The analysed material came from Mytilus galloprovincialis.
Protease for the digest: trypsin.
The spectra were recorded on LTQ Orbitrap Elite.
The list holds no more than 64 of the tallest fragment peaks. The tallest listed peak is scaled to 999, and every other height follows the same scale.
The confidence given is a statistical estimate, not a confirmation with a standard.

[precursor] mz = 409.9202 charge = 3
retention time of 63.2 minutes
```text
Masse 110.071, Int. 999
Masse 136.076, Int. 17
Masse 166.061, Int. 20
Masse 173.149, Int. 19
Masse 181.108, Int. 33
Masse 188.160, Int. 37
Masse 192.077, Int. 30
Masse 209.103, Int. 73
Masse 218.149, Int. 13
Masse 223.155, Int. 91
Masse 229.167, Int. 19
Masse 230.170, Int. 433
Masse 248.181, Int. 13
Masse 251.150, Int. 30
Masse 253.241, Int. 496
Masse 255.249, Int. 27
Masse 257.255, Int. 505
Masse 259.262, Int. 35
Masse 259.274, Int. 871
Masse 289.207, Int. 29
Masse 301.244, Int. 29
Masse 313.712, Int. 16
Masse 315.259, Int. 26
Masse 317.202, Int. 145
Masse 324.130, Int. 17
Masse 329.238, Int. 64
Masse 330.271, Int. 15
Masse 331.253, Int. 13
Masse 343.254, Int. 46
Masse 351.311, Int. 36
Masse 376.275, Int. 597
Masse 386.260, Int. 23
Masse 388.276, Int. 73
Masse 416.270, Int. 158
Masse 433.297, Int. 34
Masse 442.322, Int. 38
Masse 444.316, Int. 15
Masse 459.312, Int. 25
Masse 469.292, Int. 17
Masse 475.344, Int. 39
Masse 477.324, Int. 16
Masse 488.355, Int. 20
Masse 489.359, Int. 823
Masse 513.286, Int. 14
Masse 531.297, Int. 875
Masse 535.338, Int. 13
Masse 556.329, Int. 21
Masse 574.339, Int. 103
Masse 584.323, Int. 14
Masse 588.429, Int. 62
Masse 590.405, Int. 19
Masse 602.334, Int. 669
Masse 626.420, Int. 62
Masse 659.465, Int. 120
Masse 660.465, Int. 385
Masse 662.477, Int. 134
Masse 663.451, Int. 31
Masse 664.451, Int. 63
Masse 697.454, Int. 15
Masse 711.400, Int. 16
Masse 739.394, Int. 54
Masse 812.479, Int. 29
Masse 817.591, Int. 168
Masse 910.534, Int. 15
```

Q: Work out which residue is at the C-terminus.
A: K, that is, lysine.

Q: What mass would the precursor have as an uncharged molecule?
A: The value is 1226.739 Da, the product of (m/z − 1.00728) and 3.

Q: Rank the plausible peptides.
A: [+229.1629]-SVN[+0.9840]AHLK[+229.1629]
Reliability: 99%

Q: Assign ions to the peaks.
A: 110.071 is imm(H), 181.108 is internal-AH-CO, 209.103 is internal-AH, 223.155 is internal-HL-CO, 230.170 is intact tag, 251.150 is internal-HL, 289.207 is a1, 313.712 is y3^2, 317.202 is b1, 324.130 is internal-N[+0.9840]AH, 376.275 is y1, 388.276 is a2, 416.270 is b2, 489.359 is y2, 513.286 is b3-H2O, 531.297 is b3, 574.339 is a4, 584.323 is b4-H2O, 602.334 is b4, 626.420 is y3, 697.454 is y4, 711.400 is a5, 739.394 is b5, 812.479 is y5

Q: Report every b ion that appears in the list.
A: b1, b2, b3, b4 and b5.

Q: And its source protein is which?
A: Fibrinogen C-terminal domain-containing protein (MGAL_10B049987, A0A8B6HDB7), residues 14 to 20; the same sequence is also encoded elsewhere (other genes: 2).